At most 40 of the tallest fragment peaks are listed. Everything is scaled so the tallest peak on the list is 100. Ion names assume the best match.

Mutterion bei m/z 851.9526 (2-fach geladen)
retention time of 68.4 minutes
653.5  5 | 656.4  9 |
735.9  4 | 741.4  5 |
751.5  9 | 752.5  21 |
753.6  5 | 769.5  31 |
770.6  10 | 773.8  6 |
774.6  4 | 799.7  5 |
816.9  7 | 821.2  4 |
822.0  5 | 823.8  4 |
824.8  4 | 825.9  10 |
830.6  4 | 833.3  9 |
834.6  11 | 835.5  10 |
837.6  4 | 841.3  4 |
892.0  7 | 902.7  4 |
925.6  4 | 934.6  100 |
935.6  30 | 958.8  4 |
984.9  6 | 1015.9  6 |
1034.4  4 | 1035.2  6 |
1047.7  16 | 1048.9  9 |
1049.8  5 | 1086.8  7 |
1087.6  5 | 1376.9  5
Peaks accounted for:
ion	m/z
y5	653.5
y7	837.6
y8	934.6
y9	1047.7
y12	1376.9
b6	656.4
b7	769.5
b7-H2O	751.5
b7-NH3	752.5
b7-NH3+i	753.6
b7+i	770.6
y8+i	935.6
y9+i	1048.9
Leading candidate: NIVTDLLPALDSFER
Probability: 90%
Precursor error: -1.8 ppm
Explained intensity: 62%
Protein match: Protein GrpE (grpE, P15874)
Protein positions: 84-98
Taxon: Bacillus subtilis
Neutral mass: 1701.891 Da
Residues the ladder does not order: N1-V3, T4-L6, A9-L10, D11-R15

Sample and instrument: The sample material stems from Bacillus subtilis subsp. subtilis str. 168. Experimental condition: strain: 168 trp+; material: cells (intracellular proteins); extract: Lys-C digest; method: LTQ Orbitrap Elite, CID. Fragmentation: CID. Low-resolution MS/MS; allow 0.5 m/z on fragment masses.